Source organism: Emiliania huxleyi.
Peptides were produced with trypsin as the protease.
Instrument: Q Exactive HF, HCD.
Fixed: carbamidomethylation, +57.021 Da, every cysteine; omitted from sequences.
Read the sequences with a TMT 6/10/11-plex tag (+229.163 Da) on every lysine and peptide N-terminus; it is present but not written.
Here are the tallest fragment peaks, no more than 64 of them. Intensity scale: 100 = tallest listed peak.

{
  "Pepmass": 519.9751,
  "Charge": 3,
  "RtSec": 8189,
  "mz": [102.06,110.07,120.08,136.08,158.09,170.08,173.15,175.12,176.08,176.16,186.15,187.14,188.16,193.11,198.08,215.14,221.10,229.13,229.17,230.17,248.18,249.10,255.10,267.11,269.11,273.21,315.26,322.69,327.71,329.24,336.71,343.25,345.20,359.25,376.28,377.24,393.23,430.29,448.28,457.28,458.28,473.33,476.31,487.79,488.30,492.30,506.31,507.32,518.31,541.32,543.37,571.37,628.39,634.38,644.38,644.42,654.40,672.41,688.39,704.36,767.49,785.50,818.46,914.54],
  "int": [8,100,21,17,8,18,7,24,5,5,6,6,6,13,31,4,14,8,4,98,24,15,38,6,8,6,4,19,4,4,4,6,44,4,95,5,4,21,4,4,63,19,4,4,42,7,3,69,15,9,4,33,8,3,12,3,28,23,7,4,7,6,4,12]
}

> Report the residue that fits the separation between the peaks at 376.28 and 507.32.
Peak-to-peak difference 131.04; matches methionine (M), residue mass 131.04.

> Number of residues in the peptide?
Length: 9 residues.

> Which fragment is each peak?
{"y1": 376.28, "y2": 507.32, "y3": 644.38, "y3²⁺": 322.69, "b1": 345.20, "b2": 458.28, "b3": 571.37, "b4": 672.41, "b5": 785.50, "b6": 914.54, "y1-NH3": 359.25, "b4-H2O": 654.40, "b5-H2O": 767.49, "a2": 430.29, "a3": 543.37, "a4": 644.42, "int(IT-CO)": 187.14, "int(IT)": 215.14, "int(EH-H2O)": 249.10, "int(EH)": 267.11, "int(HM)": 269.11, "imm(E)": 102.06, "imm(H)": 110.07, "tag ion": 230.17}

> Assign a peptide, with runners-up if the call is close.
DIITLEHMK (99%)

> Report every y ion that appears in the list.
y1, y2 and y3.